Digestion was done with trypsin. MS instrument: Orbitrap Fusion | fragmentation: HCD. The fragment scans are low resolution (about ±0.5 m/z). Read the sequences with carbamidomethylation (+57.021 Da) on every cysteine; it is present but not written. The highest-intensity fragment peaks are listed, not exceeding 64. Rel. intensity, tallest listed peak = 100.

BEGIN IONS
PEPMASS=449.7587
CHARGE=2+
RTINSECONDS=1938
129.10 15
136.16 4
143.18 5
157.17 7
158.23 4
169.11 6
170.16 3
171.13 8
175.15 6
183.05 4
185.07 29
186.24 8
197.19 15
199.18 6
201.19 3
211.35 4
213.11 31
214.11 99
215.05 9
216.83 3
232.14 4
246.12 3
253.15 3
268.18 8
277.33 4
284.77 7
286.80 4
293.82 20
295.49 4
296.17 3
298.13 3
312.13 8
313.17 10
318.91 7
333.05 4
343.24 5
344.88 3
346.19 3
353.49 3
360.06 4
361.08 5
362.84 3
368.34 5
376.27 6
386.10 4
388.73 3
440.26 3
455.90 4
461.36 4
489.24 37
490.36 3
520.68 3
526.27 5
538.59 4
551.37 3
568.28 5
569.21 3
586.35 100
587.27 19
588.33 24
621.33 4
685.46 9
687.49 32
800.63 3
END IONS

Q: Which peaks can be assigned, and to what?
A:
  175.15 y1 +R
  232.14 y2 +G
  376.27 y4 +SG
  489.24 y5 +L
  586.35 y6 +P
  293.82 y6++
  685.46 y7 +V
  214.11 b2 +VN
  313.17 b3 +V
  157.17 y1-H2O
  197.19 b2-NH3
  296.17 b3-NH3
  490.36 y5 M+1
  587.27 y6 M+1

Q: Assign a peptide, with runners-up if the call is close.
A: {"VNVPLSGGR": "near certain"}

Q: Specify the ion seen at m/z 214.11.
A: m/z 214.11 is labelled b2, which refers to the first 2 residues (VN), charge 1+.

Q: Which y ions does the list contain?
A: y1, y2, y4, y5, y6 and y7.